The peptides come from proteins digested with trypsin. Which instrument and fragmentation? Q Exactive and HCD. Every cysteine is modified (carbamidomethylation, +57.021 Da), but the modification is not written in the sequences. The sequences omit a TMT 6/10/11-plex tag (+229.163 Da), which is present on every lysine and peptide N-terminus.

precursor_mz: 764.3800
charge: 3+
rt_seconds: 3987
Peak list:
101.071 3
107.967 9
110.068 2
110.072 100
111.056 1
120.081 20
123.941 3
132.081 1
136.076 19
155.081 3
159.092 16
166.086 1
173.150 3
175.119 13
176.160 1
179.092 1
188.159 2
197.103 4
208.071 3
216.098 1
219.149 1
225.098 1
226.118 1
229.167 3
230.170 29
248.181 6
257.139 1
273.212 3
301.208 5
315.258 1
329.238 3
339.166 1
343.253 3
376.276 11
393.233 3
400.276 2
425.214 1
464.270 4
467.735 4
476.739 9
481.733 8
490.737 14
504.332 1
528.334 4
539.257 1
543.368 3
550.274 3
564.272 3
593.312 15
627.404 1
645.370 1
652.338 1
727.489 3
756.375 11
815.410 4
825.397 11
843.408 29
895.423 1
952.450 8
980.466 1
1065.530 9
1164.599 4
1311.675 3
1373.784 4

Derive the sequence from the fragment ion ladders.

The precursor ion (m/z 764.3800, charge 3+) has a neutral mass of 2290.118 Da.

y series | from C-terminus | start H2O + H+ (19.018):
y1 175.119: +156.101 = R
y3 425.214: +250.095 = possibly S + Y
y4 539.257: +114.043 = N
y5 652.338: +113.081 = L/I
y7 895.423: +243.085 = possibly D + Q, or E + N, or G + W
y8 952.450: +57.027 = G
y9 1065.530: +113.080 = L/I
y10 1164.599: +99.069 = V
y11 1311.675: +147.076 = F
From the final y ion to the full peptide (MH+): 979.45 = unidentified residues

The b ladder begins at 1.007 (a proton) and is read from the N-terminus:
b1 393.233: +392.226 = Y with the terminal +229.16
b2 464.270: +71.037 = A
b3 593.312: +129.042 = E
b4 756.375: +163.063 = Y
b5 843.408: +87.033 = S
b6 980.466: +137.058 = H

Sequence with mass gaps: YAEYSHFVLG{243.085}LN{250.095}R. Mass does not tell L from I, so L stands for either.

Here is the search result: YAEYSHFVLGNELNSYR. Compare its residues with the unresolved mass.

NE accounts for the 243.085 gap (calc. 243.086).
SY accounts for the 250.095 gap (calc. 250.095).
The whole peptide comes to 2290.122 Da, against 2290.118 measured.

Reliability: 99%
Ions assigned:
ion	m/z
Imm-H	110.072
Imm-F	120.081
Imm-Y	136.076
y(1)	175.119
internal-SH-CO	197.103
internal-SH	225.098
whole tag	230.170
b(1)	393.233
y(3)	425.214
b(2)	464.270
b(6)-H2O++	481.733
b(6)++	490.737
y(4)	539.257
b(7)++	564.272
b(3)	593.312
y(5)	652.338
b(4)	756.375
a(5)	815.410
b(5)-H2O	825.397
b(5)	843.408
y(7)	895.423
y(8)	952.450
b(6)	980.466
y(9)	1065.530
y(10)	1164.599
y(11)	1311.675